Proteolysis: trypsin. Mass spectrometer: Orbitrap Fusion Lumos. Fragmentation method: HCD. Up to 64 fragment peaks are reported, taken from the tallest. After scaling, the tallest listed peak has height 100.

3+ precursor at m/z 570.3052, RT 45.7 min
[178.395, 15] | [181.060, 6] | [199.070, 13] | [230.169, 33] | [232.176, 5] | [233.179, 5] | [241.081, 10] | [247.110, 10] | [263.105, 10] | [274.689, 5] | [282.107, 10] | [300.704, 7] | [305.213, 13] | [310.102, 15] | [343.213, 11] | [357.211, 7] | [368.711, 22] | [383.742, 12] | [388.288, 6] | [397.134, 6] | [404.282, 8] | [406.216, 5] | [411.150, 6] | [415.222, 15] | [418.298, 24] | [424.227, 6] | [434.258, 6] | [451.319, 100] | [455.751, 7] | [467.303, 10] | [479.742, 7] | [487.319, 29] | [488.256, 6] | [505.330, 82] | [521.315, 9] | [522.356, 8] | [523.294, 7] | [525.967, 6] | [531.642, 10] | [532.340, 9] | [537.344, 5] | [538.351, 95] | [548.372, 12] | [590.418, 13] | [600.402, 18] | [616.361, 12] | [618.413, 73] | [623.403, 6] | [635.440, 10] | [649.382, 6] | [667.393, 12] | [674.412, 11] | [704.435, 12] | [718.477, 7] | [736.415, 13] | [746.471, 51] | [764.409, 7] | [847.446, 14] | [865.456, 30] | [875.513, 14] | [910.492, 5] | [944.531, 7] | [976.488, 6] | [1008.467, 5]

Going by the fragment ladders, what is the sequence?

The precursor has m/z 570.3052 and charge 3+, which gives a neutral mass of 1707.894 Da.

y series (read from the C-terminus; start 19.018, water plus a proton):
y1 451.319: +432.301 = K(+304.21)
y2 538.351: +87.032 = S
y3 667.393: +129.042 = E
Last y ion to whole peptide (MH+): 1041.51 = an unassigned stretch

b-ion ladder, read starting at the N-terminus, from a single proton (1.007):
b1 418.298: +417.291 = L/I with the terminal +304.21
b2 505.330: +87.032 = S
b3 618.413: +113.083 = L/I
b4 746.471: +128.058 = Q
b5 875.513: +129.042 = E

b 875.513 plus y 667.393 differs from the neutral mass plus two protons by 167.00 = S(+79.97)

Match = (+304.21)-LSLQES(+79.97)ESK(+304.21), mass (calc.) = 1707.894 Da. The masses do not tell L from I, so that choice is not read from the ladders.

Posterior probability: 99%
Assigned peaks:
451.32	y1
538.35	y2
667.39	y3
418.30	b1
505.33	b2
618.41	b3
746.47	b4
875.51	b5
649.38	y3-H2O
736.42	y4-H3PO4
368.71	y4-H3PO4(2+)
865.46	y5-H3PO4
487.32	b2-H2O
600.40	b3-H2O
944.53	b6-H3PO4
590.42	a3
718.48	a4
305.21	tag ion